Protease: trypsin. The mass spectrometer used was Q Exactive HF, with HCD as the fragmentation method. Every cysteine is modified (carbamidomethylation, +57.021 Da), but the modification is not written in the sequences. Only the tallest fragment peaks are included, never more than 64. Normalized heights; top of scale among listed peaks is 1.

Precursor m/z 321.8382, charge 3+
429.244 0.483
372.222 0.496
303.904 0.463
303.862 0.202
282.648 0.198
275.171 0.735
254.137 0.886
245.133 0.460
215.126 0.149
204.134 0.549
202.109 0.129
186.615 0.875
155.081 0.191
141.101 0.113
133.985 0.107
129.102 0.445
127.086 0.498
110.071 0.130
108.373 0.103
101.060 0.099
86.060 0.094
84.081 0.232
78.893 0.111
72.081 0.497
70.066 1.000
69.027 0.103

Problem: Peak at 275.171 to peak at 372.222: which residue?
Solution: Subtraction gives 97.051, which matches the residue mass of proline (P) (97.053).

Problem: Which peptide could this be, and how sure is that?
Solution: GPHGSVGPAGK
Confidence: 99%

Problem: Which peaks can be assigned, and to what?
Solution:
ion	m/z
immonium P	70.066
immonium V	72.081
immonium K-NH3	84.081
immonium H	110.071
a2	127.086
y1-H2O	129.102
b2	155.081
y4(2+)	186.615
y2	204.134
y5(2+)	215.126
y3	275.171
y4	372.222
y5	429.244

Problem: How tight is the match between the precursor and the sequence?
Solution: The calculated m/z equals 321.8384; accordingly, the error equals -0.6 ppm.

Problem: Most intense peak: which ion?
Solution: m/z 70.066: immonium P, the immonium ion of proline.